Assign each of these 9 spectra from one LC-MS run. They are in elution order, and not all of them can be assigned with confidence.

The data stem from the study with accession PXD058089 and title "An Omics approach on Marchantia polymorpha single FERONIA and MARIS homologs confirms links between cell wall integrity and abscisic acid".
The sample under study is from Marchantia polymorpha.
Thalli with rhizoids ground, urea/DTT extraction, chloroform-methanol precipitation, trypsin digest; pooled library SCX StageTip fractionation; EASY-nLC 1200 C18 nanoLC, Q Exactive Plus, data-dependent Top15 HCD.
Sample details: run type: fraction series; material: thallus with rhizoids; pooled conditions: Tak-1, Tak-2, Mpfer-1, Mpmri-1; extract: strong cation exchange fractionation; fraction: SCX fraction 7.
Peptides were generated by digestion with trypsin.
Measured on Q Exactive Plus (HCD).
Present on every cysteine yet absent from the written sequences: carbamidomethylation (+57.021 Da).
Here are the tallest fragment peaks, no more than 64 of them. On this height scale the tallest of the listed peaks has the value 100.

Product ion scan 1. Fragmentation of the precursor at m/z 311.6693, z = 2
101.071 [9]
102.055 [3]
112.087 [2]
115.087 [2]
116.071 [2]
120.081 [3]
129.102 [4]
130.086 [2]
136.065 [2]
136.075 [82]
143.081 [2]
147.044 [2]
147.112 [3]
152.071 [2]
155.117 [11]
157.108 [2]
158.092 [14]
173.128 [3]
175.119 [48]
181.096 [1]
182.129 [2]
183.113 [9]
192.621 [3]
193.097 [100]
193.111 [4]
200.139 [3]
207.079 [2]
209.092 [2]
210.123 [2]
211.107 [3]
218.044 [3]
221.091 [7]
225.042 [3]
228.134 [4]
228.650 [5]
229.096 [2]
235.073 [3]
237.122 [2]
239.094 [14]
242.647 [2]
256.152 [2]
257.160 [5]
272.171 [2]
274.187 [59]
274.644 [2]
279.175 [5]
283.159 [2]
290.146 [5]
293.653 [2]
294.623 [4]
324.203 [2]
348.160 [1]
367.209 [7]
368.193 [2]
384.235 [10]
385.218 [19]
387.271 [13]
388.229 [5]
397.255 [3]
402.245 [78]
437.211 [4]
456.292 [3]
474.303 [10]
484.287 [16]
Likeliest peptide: unknown
Neutral mass: 621.324 Da

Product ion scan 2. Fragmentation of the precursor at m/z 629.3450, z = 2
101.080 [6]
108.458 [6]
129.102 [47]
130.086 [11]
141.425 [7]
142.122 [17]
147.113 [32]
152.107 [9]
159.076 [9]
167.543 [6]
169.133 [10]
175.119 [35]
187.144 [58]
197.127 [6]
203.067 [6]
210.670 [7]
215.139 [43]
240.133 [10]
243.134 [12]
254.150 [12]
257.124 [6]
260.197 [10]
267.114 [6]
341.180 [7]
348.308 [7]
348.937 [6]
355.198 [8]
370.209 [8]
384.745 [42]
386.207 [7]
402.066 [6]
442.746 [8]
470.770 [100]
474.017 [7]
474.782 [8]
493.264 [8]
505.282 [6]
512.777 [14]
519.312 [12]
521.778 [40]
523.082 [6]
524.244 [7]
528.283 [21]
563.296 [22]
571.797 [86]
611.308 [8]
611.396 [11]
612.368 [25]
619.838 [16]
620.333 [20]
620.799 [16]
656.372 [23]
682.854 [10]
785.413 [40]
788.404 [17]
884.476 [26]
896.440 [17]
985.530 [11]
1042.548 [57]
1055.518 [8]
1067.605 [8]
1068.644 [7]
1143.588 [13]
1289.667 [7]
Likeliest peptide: no reliable match
Neutral mass: 1256.675 Da

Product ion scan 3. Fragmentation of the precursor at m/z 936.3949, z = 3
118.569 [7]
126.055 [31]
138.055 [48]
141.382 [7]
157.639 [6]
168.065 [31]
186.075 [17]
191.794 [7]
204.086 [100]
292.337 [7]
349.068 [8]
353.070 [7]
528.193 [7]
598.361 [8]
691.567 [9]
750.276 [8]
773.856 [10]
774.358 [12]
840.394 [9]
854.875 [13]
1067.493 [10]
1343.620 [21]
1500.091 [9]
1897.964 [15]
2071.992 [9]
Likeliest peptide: no confident match
Neutral mass: 2806.163 Da

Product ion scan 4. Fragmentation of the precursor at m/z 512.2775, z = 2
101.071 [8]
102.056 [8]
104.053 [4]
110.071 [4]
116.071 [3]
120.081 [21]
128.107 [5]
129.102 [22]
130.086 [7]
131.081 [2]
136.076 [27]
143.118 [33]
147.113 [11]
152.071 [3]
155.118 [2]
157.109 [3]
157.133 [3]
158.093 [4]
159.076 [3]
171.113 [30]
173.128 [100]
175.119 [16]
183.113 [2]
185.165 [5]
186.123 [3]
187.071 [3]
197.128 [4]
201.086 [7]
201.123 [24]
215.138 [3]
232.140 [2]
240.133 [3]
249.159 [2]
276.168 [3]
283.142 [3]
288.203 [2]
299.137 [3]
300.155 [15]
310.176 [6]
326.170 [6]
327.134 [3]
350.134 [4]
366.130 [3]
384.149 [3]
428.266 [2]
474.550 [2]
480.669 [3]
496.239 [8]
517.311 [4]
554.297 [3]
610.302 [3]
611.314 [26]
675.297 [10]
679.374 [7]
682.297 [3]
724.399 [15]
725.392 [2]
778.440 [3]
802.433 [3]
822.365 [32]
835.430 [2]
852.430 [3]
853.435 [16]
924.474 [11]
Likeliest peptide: GLELGYMLK
Assignment confidence: moderate, 65%
Also possible: something else, very weak, 35%
Neutral mass: 1022.540 Da
Annotation: y1 at 147.113 | y4 at 554.297 | y5 at 611.314 | y6 at 724.399 | y7 at 853.435 | b2 at 171.113 | b3 at 300.155 | y1-H2O at 129.102 | y1-NH3 at 130.086 | y7-H2O at 835.430 | a2 at 143.118 | imm(E) at 102.056 | imm(M) at 104.053 | imm(Y) at 136.076

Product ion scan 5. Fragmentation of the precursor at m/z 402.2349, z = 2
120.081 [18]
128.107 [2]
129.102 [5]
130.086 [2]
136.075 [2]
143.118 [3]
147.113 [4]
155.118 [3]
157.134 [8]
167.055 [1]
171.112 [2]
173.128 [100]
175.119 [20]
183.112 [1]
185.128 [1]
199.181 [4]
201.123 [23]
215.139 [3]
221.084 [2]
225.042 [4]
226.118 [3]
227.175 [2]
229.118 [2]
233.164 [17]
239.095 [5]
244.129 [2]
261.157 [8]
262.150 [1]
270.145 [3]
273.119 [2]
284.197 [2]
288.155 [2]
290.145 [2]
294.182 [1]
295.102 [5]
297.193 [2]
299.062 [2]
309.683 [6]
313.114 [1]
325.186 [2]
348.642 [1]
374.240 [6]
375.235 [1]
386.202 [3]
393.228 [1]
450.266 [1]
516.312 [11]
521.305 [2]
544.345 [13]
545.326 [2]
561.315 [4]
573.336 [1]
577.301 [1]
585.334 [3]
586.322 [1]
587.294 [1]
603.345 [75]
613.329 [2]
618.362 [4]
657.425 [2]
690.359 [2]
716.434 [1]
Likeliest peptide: SLSILDR
Assignment confidence: moderate, 70%
Also possible: something else, very weak, 30%
Neutral mass: 802.455 Da
Annotation: y1 at 175.119 | y2 at 290.145 | y4 at 516.312 | y5 at 603.345 | y6 at 716.434 | b2 at 201.123 | b3 at 288.155 | y2-NH3 at 273.119 | y3-NH3 at 386.202 | y5-H2O at 585.334 | y5-NH3 at 586.322 | b2-H2O at 183.112 | b3-H2O at 270.145 | a2 at 173.128 | precursor-H2O++ at 393.228 | internal IL-CO at 199.181 | internal IL at 227.175 | internal LD at 229.118

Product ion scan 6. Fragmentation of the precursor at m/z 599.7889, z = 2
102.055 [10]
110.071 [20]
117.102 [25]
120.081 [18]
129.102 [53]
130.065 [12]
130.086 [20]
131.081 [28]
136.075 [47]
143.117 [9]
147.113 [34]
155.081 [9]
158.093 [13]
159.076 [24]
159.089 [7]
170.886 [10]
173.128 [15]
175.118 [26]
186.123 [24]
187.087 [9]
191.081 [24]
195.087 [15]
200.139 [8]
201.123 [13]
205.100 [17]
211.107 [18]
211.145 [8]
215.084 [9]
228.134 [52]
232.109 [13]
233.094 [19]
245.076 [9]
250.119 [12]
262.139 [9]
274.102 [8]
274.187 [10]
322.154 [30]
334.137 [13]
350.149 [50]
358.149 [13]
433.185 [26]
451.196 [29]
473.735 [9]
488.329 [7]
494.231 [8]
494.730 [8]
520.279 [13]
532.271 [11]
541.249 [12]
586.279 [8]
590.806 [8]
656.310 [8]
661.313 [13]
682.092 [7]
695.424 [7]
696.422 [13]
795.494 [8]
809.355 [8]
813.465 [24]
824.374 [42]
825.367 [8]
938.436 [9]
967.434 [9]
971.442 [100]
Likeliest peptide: VQFYEEEVR
Assignment confidence: strong, 95%
Also possible: none found
Mods: none | Elemental formula: C54H79N13O18 | Protein: Uncharacterized protein (MARPO_0031s0138, A0A2R6X7U4) | Protein's organism: Marchantia polymorpha | Neutral mass: 1197.563 Da | Residues the ladder does not order: V1-Q2
Annotation: y1 at 175.118 | y2 at 274.187 | y4 at 532.271 | y5 at 661.313 | y6 at 824.374 | y7 at 971.442 | b2 at 228.134 | y1-NH3 at 158.093 | y5-H2O++ at 322.154 | y8-H2O++ at 541.249 | b2-NH3 at 211.107 | a2 at 200.139 | imm(E) at 102.055 | imm(F) at 120.081 | imm(Y) at 136.075
Further peaks fit a co-eluting peptide: GHYLNATAGTCEEMLK, charge 3, m/z 598.94; its peaks: y1 at 147.113 | b2 at 195.087 | b3 at 358.149 | y4 at 520.279 | b6 at 656.310 | y6 at 809.355

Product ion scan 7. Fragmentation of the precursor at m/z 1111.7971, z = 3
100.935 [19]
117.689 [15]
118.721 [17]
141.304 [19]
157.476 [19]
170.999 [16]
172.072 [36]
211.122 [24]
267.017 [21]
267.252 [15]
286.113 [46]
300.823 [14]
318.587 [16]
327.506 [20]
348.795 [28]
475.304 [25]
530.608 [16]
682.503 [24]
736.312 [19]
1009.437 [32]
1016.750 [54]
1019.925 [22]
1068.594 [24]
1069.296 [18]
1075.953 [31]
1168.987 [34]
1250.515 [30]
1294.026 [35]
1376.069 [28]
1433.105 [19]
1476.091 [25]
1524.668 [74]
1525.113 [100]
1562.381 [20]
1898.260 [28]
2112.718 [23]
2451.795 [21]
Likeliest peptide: NGNPSNYSYWSSNAHSGEEGSVSSVESEESR
Assignment confidence: strong, 90%
Also possible: none found
Mods: none | Elemental formula: C136H197N41O58 | Neutral mass: 3332.369 Da | Residues the ladder does not order: N1-G2, S5-Y7, S11-V22, S23-V25, E26-R31
Annotation: y6 at 736.312 | y9 at 1009.437 | y21++ at 1075.953 | y22++ at 1168.987 | y23++ at 1250.515 | y24++ at 1294.026 | y27++ at 1476.091 | y28++ at 1524.668 | y28+++ at 1016.750 | b2 at 172.072 | b3 at 286.113

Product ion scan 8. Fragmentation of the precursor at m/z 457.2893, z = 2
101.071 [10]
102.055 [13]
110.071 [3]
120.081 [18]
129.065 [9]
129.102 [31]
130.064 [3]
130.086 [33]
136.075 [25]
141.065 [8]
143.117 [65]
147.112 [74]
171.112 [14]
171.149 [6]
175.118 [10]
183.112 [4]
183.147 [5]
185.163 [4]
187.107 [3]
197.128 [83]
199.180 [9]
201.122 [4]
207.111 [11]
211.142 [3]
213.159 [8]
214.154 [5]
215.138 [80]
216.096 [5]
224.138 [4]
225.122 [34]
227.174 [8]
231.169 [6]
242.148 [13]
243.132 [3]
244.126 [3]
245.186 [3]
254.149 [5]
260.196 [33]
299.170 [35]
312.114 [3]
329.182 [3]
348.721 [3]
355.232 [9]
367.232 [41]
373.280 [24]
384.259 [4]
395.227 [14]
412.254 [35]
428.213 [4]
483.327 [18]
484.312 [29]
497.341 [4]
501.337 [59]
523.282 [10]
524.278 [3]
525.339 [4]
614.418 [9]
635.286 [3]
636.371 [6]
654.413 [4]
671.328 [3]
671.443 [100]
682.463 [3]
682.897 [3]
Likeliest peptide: ELGIQLIK
Assignment confidence: very strong, 98%
Also possible: none found
Mods: none | Elemental formula: C42H76N10O12 | Neutral mass: 912.564 Da | Residues the ladder does not order: E1-L2
Annotation: y1 at 147.112 | y2 at 260.196 | y3 at 373.280 | y4 at 501.337 | y5 at 614.418 | y6 at 671.443 | b2 at 243.132 | y1-H2O at 129.102 | y1-NH3 at 130.086 | y4-H2O at 483.327 | y4-NH3 at 484.312 | y6-NH3 at 654.413 | b2-H2O at 225.122 | b4-H2O at 395.227 | b5-H2O at 523.282 | b6-H2O at 636.371 | a1 at 102.055 | a2 at 215.138 | internal LG-CO at 143.117 | internal LG at 171.112 | internal LI-CO at 199.180 | internal IQ-CO at 214.154 | internal LI at 227.174 | internal IQ at 242.148 | internal GIQ at 299.170 | internal IQL at 355.232 | internal LGIQ at 412.254 | imm(Q) at 101.071

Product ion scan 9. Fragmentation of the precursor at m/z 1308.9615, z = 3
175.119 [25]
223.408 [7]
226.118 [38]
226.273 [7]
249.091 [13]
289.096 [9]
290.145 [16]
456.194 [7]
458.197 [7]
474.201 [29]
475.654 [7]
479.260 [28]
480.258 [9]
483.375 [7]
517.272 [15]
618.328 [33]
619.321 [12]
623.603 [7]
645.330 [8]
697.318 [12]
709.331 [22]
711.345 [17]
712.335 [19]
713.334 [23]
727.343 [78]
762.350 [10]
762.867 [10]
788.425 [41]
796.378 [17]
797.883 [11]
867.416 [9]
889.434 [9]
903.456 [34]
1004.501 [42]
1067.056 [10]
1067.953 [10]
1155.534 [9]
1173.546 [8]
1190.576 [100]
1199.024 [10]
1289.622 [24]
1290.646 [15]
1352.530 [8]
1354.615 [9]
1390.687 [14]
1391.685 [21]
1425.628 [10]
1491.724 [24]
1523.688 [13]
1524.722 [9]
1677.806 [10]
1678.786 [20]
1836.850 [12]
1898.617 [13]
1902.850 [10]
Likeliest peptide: no confident match
Neutral mass: 3923.863 Da